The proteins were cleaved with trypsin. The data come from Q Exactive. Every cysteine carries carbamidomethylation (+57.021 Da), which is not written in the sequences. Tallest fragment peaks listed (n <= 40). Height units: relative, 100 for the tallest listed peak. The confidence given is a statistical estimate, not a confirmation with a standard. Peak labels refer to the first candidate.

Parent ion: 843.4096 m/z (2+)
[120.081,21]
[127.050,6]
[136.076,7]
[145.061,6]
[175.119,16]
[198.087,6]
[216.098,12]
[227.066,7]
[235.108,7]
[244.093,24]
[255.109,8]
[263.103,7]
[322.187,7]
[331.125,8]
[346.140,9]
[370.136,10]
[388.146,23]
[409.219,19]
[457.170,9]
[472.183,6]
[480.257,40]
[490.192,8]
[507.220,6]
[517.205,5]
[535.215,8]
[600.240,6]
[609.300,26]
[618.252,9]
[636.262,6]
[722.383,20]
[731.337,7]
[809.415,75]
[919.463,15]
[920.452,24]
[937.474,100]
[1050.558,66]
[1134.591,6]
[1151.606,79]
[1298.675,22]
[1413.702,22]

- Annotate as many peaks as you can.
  {"175.119": "y1", "322.187": "y2", "409.219": "y3", "480.257": "y4", "609.300": "y5", "722.383": "y6", "809.415": "y7", "937.474": "y8", "1050.558": "y9", "1151.606": "y10", "1298.675": "y11", "1413.702": "y12", "145.061": "b2", "388.146": "b4", "535.215": "b5", "636.262": "b6", "919.463": "y8-H2O", "920.452": "y8-NH3", "127.050": "b2-H2O", "255.109": "b3-H2O", "370.136": "b4-H2O", "517.205": "b5-H2O", "618.252": "b6-H2O", "731.337": "b7-H2O", "507.220": "a5", "198.087": "internal SQ-H2O", "216.098": "internal SQ", "235.108": "internal SF", "244.093": "internal QD", "263.103": "internal DF", "331.125": "internal SQD", "120.081": "Imm-F"}

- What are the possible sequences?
  GSQDFTIQSLEASFR, probability 99%

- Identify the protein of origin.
  Translocon-associated protein subunit alpha (LOC127372471, A0A8P4GLF3), residues 113 to 127.

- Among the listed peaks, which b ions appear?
  b2, b4, b5 and b6.

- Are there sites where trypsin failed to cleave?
  No missed sites.